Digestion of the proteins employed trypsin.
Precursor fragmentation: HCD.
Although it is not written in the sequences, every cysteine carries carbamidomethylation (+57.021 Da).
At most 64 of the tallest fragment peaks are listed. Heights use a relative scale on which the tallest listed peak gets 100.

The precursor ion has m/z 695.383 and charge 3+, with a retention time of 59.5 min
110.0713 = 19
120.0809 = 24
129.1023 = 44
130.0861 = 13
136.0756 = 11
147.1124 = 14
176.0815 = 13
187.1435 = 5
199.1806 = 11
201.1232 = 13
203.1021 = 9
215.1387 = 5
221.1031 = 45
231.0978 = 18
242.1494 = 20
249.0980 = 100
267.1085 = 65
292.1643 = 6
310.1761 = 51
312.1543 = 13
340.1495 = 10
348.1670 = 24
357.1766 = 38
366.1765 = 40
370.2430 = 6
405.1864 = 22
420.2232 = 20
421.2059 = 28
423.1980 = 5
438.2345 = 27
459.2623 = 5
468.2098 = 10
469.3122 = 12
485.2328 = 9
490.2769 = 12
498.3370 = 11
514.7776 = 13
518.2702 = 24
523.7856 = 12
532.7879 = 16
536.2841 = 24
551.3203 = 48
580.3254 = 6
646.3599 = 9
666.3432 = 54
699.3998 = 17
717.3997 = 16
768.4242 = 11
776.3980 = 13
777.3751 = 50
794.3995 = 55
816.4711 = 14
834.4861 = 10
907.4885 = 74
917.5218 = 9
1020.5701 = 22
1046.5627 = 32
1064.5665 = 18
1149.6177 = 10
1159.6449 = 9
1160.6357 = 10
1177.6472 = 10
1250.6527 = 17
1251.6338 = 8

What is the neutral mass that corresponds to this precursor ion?
The m/z less the proton mass (1.00728), all multiplied by 3, is 2083.127 Da.

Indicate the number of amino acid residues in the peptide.
Residue count: 18.

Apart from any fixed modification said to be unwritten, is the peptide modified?
No modification to report.

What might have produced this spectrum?
EHVGLKAVTEILQDIQYK - near certain

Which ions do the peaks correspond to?
imm. H	110.0713
y1-H2O	129.1023
y1-NH3	130.0861
imm. Y	136.0756
y1	147.1124
int. VT	201.1232
int. TE-CO	203.1021
int. TE	231.0978
int. LQ	242.1494
b2-H2O	249.0980
b2	267.1085
y2-H2O	292.1643
y2	310.1761
b3-H2O	348.1670
int. LQD	357.1766
b3	366.1765
int. GLKA	370.2430
b4-H2O	405.1864
y3-H2O	420.2232
y3-NH3	421.2059
b4	423.1980
y3	438.2345
b9-H2O²⁺	459.2623
int. QDIQ	485.2328
b5-H2O	518.2702
b10-H2O²⁺	523.7856
b10²⁺	532.7879
b5	536.2841
y4	551.3203
b11-H2O²⁺	580.3254
b6-H2O	646.3599
y5	666.3432
b7-H2O	717.3997
y6-H2O	776.3980
y6-NH3	777.3751
y6	794.3995
b8-H2O	816.4711
b8	834.4861
y7	907.4885
b9-H2O	917.5218
y8	1020.5701
b10-H2O	1046.5627
b10	1064.5665
y9	1149.6177
b11-H2O	1159.6449
b11-NH3	1160.6357
b11	1177.6472
y10	1250.6527

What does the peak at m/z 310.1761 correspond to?
m/z 310.1761 represents y2, namely the last 2 residues (YK), charge 1+.

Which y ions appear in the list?
y1, y2, y3, y4, y5, y6, y7, y8, y9 and y10.

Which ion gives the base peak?
The signal at m/z 249.0980 is annotated b2-H2O: the first 2 residues (EH), charge 1+ after loss of water.